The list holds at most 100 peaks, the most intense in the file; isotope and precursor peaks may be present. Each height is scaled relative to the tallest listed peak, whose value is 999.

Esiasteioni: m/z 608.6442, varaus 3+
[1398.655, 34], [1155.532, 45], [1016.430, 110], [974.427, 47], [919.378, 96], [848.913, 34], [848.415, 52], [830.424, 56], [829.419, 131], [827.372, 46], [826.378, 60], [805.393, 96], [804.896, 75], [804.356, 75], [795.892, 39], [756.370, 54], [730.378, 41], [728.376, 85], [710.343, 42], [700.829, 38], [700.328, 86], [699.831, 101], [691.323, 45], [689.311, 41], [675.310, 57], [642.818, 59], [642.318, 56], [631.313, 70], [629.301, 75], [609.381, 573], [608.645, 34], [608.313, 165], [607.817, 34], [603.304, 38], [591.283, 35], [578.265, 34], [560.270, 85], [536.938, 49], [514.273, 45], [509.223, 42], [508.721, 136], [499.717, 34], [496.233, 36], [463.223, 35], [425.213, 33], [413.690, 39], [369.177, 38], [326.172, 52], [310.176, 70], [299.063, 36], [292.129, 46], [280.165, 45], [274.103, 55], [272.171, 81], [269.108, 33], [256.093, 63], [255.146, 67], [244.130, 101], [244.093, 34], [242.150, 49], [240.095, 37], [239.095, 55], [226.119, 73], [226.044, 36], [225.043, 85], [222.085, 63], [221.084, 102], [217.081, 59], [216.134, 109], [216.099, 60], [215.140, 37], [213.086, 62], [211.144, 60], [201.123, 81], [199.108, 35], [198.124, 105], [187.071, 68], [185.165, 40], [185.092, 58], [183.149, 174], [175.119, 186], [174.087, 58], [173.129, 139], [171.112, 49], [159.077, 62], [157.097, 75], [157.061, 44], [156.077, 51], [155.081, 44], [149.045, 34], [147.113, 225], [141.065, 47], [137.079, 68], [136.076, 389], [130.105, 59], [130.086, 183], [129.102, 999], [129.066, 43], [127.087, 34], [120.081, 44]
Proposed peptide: KSPLN[Deamidated]KTEVHESYYK (99%)
Modified residues: deamidation on N5
Chemical formula: C82H126N20O27
Theoretical neutral mass: 1822.9101 Da
Error: +0.4 ppm
Explained intensity: 43%
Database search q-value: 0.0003
Neutral mass: 1822.911 Da
Stretches of unproven order: T7-E8, S12-Y13
Peak annotations: 129.102 y1-H2O, 130.086 y1-NH3, 130.105 y1-H2O iso1, 136.076 Y immonium, 137.079 Y immonium iso1, 147.113 y1, 157.097 b3^2, 198.124 b2-H2O, 199.108 b2-NH3, 216.134 b2, 310.176 y2, 326.172 internal PLN[Deamidated], 413.690 y6^2, 463.223 y7^2, 536.938 y13^3, 560.270 y4, 578.265 y9^2, 608.645 precursor^3, 642.318 y10^2, 642.818 y10^2 iso1, 689.311 y5, 691.323 y11-NH3^2, 699.831 y11^2, 700.328 y11^2 iso1, 700.829 y11^2 iso2, 756.370 y12^2, 795.892 y13-H2O^2, 804.896 y13^2, 805.393 y13^2 iso1, 826.378 y6, 848.415 y14^2, 848.913 y14^2 iso1, 1155.532 y9, 1398.655 y11

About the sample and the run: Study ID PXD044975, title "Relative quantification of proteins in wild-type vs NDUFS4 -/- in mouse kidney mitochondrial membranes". The sample originates from Mus musculus. Experimental condition: material: kidney mitochondrial membranes; genotype: wild type; health: healthy; time: age 4-5 weeks. Enzymatic digestion was performed using trypsin. Fragmentation by HCD; spectra measured on Q Exactive HF.